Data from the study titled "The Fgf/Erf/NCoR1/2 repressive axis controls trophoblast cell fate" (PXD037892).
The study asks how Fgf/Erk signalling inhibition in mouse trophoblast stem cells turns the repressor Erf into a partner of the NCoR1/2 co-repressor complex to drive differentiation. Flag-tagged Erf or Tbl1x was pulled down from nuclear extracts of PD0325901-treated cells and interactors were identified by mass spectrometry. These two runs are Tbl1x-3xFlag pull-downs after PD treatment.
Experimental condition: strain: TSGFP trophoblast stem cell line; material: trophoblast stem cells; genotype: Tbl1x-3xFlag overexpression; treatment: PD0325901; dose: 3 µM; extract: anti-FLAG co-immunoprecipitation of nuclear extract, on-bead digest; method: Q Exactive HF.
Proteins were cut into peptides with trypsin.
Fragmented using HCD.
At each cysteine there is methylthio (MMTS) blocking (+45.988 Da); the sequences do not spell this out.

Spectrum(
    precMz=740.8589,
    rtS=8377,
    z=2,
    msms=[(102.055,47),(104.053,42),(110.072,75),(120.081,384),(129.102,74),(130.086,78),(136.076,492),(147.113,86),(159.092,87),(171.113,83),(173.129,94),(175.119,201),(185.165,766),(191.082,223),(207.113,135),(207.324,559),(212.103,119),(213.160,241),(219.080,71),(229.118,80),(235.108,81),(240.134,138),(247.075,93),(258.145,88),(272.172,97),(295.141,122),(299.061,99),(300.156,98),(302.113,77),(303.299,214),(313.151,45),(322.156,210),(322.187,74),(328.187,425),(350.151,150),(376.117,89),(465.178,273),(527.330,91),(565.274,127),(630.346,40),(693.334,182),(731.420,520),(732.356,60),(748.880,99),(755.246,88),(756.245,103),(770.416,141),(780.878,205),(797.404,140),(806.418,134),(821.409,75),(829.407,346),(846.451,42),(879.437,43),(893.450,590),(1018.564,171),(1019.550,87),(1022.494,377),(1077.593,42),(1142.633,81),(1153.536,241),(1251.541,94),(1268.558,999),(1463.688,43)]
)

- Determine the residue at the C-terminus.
  Arginine, symbol R.

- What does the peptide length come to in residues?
  Residue count: 12.

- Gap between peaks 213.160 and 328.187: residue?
  They sit 115.027 apart, and that matches aspartate (D) (residue mass 115.027).

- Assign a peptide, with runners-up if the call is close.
  VIDMESLQNEFR
Confidence: very strong

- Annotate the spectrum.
  E immonium 102.055, M immonium 104.053, F immonium 120.081, y(1) 175.119, a(2) 185.165, b(2) 213.160, int DM-CO 219.080, int ID 229.118, int DM 247.075, y(2) 322.187, b(3) 328.187, int DME 376.117, y(4) 565.274, y(5) 693.334, y(6) 806.418, y(7) 893.450, y(8) 1022.494, y(9) 1153.536, y(10)-NH3 1251.541, y(10) 1268.558

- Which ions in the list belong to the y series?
  y1, y2, y4, y5, y6, y7, y8, y9 and y10.

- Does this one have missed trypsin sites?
  None were missed.

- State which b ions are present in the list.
  b2 and b3.

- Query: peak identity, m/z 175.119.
  m/z 175.119: y(1), the last residue (R), charge 1+.